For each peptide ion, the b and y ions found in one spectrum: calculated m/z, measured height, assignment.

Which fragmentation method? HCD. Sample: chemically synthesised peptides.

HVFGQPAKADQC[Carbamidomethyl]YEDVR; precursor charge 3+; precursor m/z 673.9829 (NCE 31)
175.119 66 y1
237.135 87 b2
274.187 100 y2
384.203 17 b3
441.224 7 b4
468.756 5 b9(2+)
485.208 13 y7(2+)
518.257 4 y4
569.283 31 b5
578.240 2 y9(2+)
642.288 24 y10(2+)
670.314 5 b12(2+)
677.806 4 y11(2+)
681.320 4 y5
726.333 25 y12(2+)
737.373 18 b7
818.873 5 y14(2+)
841.351 11 y6
865.468 15 b8
873.881 6 b15(2+)
892.407 46 y15(2+)
936.505 6 b9
941.941 35 y16(2+)
969.409 4 y7
1051.532 8 b10
1084.436 25 y8
1155.474 33 y9
1283.568 11 y10
1354.606 2 y11
1451.658 12 y12

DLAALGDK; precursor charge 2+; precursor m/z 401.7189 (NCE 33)
147.113 35 y1
229.118 48 b2
262.140 30 y2
300.155 13 b3
319.161 76 y3
371.193 2 b4
432.245 55 y4
503.282 43 y5
574.320 100 y6

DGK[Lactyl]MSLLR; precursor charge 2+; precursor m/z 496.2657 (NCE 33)
173.056 31 b2
175.119 19 y1
288.203 1 y2
296.126 2 b5(2+)
373.172 2 b3
401.287 1 y3
619.360 100 y5
819.476 58 y6

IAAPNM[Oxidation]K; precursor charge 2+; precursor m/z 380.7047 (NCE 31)
147.113 6 y1
185.128 100 b2
253.126 17 y4(2+)
256.166 11 b3
288.644 8 y5(2+)
294.148 10 y2
353.218 1 b4
408.191 10 y3
505.244 74 y4
576.281 94 y5
647.318 69 y6

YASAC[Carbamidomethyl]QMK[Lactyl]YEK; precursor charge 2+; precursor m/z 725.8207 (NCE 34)
147.113 47 y1
235.108 100 b2
276.155 20 y2
322.140 40 b3
439.219 54 y3
639.335 63 y4
652.768 6 b10(2+)
770.375 67 y5
898.434 45 y6

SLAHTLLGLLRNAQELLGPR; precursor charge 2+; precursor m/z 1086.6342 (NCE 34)
175.119 8 y1
201.123 11 b2
272.160 11 b3
510.267 20 b5
577.325 2 y10(2+)
623.351 92 b6
736.435 100 b7
793.457 4 b8
906.541 3 b9
1175.726 4 b11
1730.991 3 b16

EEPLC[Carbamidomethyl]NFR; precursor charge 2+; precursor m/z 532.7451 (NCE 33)
175.119 13 y1
259.092 11 b2
298.634 1 y4(2+)
322.187 8 y2
355.176 3 y5(2+)
356.145 1 b3
403.703 83 y6(2+)
436.230 17 y3
596.261 92 y4
709.345 57 y5
806.398 100 y6

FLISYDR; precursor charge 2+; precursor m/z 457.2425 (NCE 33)
175.119 42 y1
261.160 20 b2
290.146 2 y2
453.209 7 y3
461.276 2 b4
540.241 59 y4
653.325 100 y5
766.409 18 y6

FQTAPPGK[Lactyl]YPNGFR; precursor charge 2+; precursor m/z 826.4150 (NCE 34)
175.119 4 y1
276.134 26 b2
322.187 1 y2
377.182 11 b3
379.209 1 y3
448.219 2 b4
493.252 2 y4
545.272 1 b5
554.283 19 y9(2+)
590.305 14 y5
602.809 63 y10(2+)
753.368 10 y6
953.484 3 y7
1010.505 10 y8
1107.558 33 y9
1204.611 100 y10
1275.648 11 y11
1376.696 20 y12